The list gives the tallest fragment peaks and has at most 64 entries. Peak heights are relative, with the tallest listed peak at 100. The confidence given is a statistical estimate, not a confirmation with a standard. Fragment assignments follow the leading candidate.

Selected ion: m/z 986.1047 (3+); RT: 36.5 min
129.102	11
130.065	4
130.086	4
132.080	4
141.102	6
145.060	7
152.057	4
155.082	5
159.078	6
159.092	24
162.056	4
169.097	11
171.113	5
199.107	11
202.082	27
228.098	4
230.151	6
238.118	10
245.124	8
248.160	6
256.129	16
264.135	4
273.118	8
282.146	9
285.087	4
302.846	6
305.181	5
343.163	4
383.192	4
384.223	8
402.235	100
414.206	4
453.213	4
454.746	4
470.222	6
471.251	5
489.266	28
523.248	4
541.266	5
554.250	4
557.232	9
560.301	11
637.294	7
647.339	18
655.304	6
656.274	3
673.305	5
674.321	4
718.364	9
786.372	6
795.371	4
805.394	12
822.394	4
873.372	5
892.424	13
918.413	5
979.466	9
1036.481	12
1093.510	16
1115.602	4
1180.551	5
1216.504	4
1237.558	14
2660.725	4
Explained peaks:
m/z 129.102: y1-H2O
m/z 130.086: y1-NH3
m/z 141.102: AP-CO internal
m/z 145.060: b2
m/z 155.082: PG internal
m/z 159.078: SA internal
m/z 159.092: imm(W)
m/z 169.097: AP internal
m/z 171.113: PT-CO internal
m/z 199.107: PT internal
m/z 202.082: b3
m/z 230.151: y2-H2O
m/z 238.118: GTP-H2O internal
m/z 245.124: a4
m/z 248.160: y2
m/z 256.129: GTP internal
m/z 273.118: b4
m/z 305.181: y3
m/z 343.163: SGTP internal
m/z 384.223: y4-H2O
m/z 402.235: y4
m/z 453.213: b6-H2O
m/z 471.251: y5-H2O
m/z 489.266: y5
m/z 554.250: b7-H2O
m/z 557.232: PASWD internal
m/z 560.301: y6
m/z 647.339: y7
m/z 655.304: b8-H2O
m/z 673.305: b8
m/z 718.364: y8
m/z 805.394: y9
m/z 892.424: y10
m/z 918.413: b11
m/z 979.466: y11
m/z 1036.481: y12
m/z 1093.510: y13
m/z 1180.551: y14
m/z 1237.558: y15
Rank 1: SGGAPTTTSASSGTPASWDGSGGSSSASASPGTK, 99%
Mods: none
Molecular formula: C118H186N36O53
Monoisotopic mass: 2955.2966 Da
Matched intensity: 81%
Backbone bonds with an ion: 19 of 33
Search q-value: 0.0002
Protein: Uncharacterized protein (CNMCM8927_005679, A0AAN5YRC4)
Measured neutral mass: 2955.292 Da
Order taken from the database: S1-G2, P5-T8, S9-S11, S12-D19, T33-K34

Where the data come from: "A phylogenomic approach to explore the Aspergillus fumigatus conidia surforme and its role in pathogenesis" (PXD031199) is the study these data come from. Trypsin shaving of the conidial surface of four Aspergillus species (A. fumigatus, A. fischeri, A. oerlinghausenensis, A. lentulus) in resting and swollen (4 h germinated) conidia. The aim is to find surface proteins unique to A. fumigatus. Three biological replicates per species. The sample was digested using trypsin. Data acquired on Q Exactive HF.